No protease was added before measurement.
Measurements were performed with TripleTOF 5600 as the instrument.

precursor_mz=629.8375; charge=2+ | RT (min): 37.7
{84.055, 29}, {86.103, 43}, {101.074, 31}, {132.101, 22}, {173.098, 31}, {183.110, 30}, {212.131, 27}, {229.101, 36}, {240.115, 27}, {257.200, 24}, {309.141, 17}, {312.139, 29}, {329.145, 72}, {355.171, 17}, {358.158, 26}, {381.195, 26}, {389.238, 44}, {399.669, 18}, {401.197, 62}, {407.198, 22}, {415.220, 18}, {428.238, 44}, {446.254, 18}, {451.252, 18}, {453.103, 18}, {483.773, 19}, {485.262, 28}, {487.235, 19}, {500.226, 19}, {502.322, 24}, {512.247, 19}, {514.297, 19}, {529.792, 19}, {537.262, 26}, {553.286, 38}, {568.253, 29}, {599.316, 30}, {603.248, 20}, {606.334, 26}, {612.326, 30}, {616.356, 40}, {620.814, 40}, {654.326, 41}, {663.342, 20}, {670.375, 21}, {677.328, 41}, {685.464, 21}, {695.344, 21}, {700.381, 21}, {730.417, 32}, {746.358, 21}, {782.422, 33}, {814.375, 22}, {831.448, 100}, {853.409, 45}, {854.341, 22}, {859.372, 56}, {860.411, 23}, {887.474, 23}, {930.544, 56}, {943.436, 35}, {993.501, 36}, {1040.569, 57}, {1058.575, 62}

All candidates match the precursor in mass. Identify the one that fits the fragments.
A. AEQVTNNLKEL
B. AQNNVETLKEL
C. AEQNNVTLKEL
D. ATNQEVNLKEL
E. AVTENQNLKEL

A (AEQVTNNLKEL). The b and y ion matches total 9 for A, 3 for B, 7 for C, 4 for D and 5 for E.

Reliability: confident
Peak annotations: 831.448 y7 | 329.145 b3 | 1058.575 y9 | 1040.569 y9-H2O | 853.409 b8-NH3 | 389.238 y3 | 616.356 y5 | 730.417 y6 | 502.322 y4 | 132.101 y1 | 529.792 y9^2+